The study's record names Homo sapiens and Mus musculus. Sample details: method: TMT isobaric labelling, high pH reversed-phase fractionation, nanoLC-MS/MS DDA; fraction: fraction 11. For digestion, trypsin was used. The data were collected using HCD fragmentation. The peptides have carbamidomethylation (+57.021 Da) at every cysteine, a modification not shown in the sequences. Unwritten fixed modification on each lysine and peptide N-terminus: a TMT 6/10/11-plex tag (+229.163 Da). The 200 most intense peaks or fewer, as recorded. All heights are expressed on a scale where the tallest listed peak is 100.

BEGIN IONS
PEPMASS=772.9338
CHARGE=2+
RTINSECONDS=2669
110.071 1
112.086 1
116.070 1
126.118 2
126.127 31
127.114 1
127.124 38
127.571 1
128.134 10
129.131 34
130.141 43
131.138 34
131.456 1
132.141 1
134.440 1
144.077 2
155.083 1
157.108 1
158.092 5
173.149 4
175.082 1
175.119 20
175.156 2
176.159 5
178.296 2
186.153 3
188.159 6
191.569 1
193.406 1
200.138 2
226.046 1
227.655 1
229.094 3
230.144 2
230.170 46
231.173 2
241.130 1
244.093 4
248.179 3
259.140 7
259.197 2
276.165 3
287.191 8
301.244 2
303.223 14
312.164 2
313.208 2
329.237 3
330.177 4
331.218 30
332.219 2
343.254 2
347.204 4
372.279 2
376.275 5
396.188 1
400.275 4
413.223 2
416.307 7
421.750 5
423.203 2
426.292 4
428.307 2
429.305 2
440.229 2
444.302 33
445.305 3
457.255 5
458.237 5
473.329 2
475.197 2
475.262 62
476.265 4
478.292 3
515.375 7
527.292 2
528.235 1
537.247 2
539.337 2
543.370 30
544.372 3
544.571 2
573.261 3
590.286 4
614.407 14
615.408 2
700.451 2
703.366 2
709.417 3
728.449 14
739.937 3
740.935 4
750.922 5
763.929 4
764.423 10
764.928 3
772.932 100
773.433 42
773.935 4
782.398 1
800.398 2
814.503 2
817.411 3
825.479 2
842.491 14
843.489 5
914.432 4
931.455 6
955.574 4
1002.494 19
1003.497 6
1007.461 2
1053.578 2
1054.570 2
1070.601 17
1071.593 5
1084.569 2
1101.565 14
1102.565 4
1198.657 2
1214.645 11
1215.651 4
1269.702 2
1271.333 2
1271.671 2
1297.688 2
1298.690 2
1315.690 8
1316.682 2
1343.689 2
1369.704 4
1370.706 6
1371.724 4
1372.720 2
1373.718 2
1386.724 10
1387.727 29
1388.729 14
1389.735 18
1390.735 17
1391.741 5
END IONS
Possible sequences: {"TLVANNLDQATR": "99%"}
Mods: only the fixed ones; Calculated mass: 1543.8521 Da; Precursor mass error: +0.6 ppm; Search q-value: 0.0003; Precursor neutral mass: 1543.853 Da; Termini: one end was not made by the enzyme; Order taken from the database: none
Interpreted peaks: 112.086 is immonium R-NH3, 126.118 is reporter ion, 126.127 is reporter ion, 127.124 is reporter ion, 128.134 is reporter ion, 129.131 is reporter ion, 130.141 is reporter ion, 131.138 is reporter ion, 132.141 is reporter ion iso1, 157.108 is y1-H2O, 158.092 is y1-NH3, 175.119 is y1, 229.094 is internal NN, 230.170 is intact tag, 231.173 is intact tag iso1, 244.093 is internal DQ, 259.140 is y2-NH3, 276.165 is y2, 303.223 is a1, 330.177 is y3-NH3, 331.218 is b1, 332.219 is b1 iso1, 347.204 is y3, 416.307 is a2, 426.292 is b2-H2O, 444.302 is b2, 445.305 is b2 iso1, 457.255 is y4-H2O, 458.237 is y4-NH3, 475.262 is y4, 476.265 is y4 iso1, 515.375 is a3, 543.370 is b3, 544.372 is b3 iso1, 573.261 is y5-NH3, 590.286 is y5, 614.407 is b4, 615.408 is b4 iso1, 700.451 is a5, 703.366 is y6, 728.449 is b5, 763.929 is prec-H2O 2+, 764.423 is prec-NH3 2+, 764.928 is prec-NH3 2+ iso1, 772.932 is prec 2+, 773.433 is prec 2+ iso1, 773.935 is prec 2+ iso2, 817.411 is y7, 842.491 is b6, 843.489 is b6 iso1, 914.432 is y8-NH3, 931.455 is y8, 955.574 is b7, 1002.494 is y9, 1003.497 is y9 iso1, 1053.578 is b8-NH3, 1070.601 is b8, 1101.565 is y10, 1102.565 is y10 iso1, 1198.657 is b9, 1214.645 is y11, 1215.651 is y11 iso1, 1269.702 is b10